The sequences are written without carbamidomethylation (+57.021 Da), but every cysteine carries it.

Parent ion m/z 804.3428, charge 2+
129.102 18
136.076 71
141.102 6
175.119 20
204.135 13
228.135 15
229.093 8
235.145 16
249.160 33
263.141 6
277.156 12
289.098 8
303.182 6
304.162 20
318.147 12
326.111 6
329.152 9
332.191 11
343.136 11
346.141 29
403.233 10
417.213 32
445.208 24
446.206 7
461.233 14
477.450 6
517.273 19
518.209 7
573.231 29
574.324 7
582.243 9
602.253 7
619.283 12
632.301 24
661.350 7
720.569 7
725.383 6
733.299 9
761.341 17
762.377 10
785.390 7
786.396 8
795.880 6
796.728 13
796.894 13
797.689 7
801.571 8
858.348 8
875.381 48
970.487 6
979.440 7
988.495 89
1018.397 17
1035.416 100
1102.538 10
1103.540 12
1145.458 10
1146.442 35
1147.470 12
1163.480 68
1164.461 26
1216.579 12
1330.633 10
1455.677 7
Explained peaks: y1 175.119; y2 304.162; y3 403.233; y4 517.273; y5 632.301; y6 761.341; y7 875.381; y8 1035.416; y8^2 518.209; y9 1163.480; y9^2 582.243; b3 346.141; b4 445.208; b6 733.299; y7-17 858.348; y8-17 1018.397; y9-18 1145.458; y9-17 1146.442; y9-18^2 573.231; a3 318.147; a4 417.213; int(VQ) 228.135; int(YV-28) 235.145; int(YV) 263.141; int(QC) 289.098; Y immonium 136.076
Proposed sequence: [Gln->pyro-Glu]-QAYVQCNEDNVER
Certainty: 0.99
Calculated mass: 1606.6682 Da
Error: +1.8 ppm
Organism: Homo sapiens
Precursor neutral mass: 1606.671 Da

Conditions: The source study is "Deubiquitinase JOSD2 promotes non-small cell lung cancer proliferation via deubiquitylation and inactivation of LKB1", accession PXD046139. The sample was prepared from Homo sapiens. Sample conditions: material: cell lysate affinity pull-down. Proteins were digested with trypsin. Instrument: Q Exactive Plus, HCD.